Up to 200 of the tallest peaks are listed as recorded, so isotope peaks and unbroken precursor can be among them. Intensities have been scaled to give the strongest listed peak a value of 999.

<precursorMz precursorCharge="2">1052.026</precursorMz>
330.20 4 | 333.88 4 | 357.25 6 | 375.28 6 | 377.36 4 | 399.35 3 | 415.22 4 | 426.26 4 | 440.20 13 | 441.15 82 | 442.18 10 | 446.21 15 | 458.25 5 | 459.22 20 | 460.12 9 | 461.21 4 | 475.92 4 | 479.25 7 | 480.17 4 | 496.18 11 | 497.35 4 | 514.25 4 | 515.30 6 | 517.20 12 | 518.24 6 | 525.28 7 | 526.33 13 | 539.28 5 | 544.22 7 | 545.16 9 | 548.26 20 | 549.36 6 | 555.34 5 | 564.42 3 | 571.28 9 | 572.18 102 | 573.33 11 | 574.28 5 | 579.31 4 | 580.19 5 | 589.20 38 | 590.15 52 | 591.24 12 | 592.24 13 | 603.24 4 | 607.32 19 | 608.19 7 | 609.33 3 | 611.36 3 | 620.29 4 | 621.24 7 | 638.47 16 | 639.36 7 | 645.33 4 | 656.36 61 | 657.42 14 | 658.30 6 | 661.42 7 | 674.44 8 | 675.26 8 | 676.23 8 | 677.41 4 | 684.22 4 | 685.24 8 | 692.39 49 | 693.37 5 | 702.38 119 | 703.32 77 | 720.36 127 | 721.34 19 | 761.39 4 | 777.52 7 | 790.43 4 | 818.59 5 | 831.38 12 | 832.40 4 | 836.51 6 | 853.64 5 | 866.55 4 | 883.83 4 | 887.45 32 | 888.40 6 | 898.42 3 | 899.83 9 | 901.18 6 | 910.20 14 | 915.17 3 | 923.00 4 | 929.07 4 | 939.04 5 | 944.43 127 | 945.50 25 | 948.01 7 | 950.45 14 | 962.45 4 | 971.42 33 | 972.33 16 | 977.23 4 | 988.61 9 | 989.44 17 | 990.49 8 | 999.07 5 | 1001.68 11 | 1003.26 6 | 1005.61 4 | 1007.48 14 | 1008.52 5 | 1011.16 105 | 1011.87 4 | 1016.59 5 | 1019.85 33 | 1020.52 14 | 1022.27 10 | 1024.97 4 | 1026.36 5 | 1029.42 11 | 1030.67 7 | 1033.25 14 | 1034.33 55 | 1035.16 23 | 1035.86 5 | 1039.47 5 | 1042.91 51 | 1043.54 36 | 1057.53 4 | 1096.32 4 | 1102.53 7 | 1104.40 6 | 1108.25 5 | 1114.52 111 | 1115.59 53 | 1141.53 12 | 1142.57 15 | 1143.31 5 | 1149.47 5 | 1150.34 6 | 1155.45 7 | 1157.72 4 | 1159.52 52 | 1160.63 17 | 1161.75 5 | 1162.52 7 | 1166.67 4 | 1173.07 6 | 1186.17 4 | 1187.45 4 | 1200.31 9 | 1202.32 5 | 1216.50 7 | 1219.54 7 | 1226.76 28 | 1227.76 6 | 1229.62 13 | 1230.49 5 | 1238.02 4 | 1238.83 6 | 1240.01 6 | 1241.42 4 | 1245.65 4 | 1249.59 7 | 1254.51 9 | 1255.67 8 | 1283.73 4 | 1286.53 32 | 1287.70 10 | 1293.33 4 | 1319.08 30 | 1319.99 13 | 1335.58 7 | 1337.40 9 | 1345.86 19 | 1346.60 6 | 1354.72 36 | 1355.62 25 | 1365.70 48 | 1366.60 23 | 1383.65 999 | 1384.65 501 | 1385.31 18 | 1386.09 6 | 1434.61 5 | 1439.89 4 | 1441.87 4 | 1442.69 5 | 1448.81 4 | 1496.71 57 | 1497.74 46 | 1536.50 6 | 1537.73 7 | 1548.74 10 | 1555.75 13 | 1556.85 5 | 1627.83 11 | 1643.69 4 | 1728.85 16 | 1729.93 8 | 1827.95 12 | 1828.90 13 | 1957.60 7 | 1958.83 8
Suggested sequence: QM[Oxidation]VTMIPGDGIGPEISQSVK (confident)
Modified residues: oxidation on M2
Monoisotopic mass: 2102.0388 Da
Intensity explained: 58%
Cleavages seen: 7 of 19
Precursor neutral mass: 2102.037 Da
Order not fixed by the main ion series: Q1-M5, G8-D9, G10-I11, P13-I15, S16-K20
Identified fragments: {"459.22": "b4-NH3", "548.26": "y5", "549.36": "y5 13C", "589.20": "b5-H2O", "590.15": "b5-NH3", "591.24": "b5-NH3 13C", "702.38": "b6-H2O", "720.36": "b6", "721.34": "b6 13C", "887.45": "y8", "888.40": "y8 13C", "944.43": "y9", "945.50": "y9 13C", "971.42": "b9-H2O", "1042.91": "p-H2O++", "1114.52": "y11", "1115.59": "y11 13C", "1159.52": "b11", "1160.63": "b11 13C", "1286.53": "y13", "1287.70": "y13 13C", "1365.70": "y14-H2O", "1383.65": "y14", "1384.65": "y14 13C", "1496.71": "y15", "1497.74": "y15 13C"}

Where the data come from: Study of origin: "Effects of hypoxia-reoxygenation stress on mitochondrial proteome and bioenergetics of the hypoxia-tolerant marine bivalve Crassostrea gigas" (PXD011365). The sample is from Magallana gigas. Conditions of this sample: material: gill mitochondria; extract: phosphoprotein-enriched mitochondrial proteins. The digestion used trypsin. Expect fragment mass errors of up to 0.5 m/z.